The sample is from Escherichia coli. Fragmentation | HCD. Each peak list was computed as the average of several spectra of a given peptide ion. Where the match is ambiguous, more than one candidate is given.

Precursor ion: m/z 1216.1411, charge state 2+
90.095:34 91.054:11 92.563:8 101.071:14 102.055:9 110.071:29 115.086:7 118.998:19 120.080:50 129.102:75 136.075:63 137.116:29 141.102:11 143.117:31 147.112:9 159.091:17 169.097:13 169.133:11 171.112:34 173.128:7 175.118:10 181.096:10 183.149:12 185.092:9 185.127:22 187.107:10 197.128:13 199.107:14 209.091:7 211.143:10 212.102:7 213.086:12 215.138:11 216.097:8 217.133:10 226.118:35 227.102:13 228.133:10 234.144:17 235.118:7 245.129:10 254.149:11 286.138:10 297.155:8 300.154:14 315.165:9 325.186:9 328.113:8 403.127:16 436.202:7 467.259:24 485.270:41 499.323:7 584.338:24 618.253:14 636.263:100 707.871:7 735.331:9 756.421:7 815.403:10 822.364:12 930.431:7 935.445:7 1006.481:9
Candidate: GIDKAVTAAVEELKALSVPCSDSK
Conf.: firm
Also possible: none
Matched intensity: 43%
Cleavages seen: 13 of 23
Protein's organism: Escherichia coli
Order taken from the database: G1-I2, K4-A5, T7-A8, A9-K14, P19-C20, S21-D22
Identified fragments: y6 636.26, y1-18 129.10, b5 485.27, b2 171.11, a2 143.12, b5-18 467.26, b6 584.34, y2 234.14, int. PCSD 403.13, int. AVE 300.15, y6-18 618.25, y8 822.36, b3 286.14, int. DKA 315.17, y7 735.33, y10 1006.48, Imm-E 102.06, y1 147.11, y9 935.45, y4 436.20, b8 756.42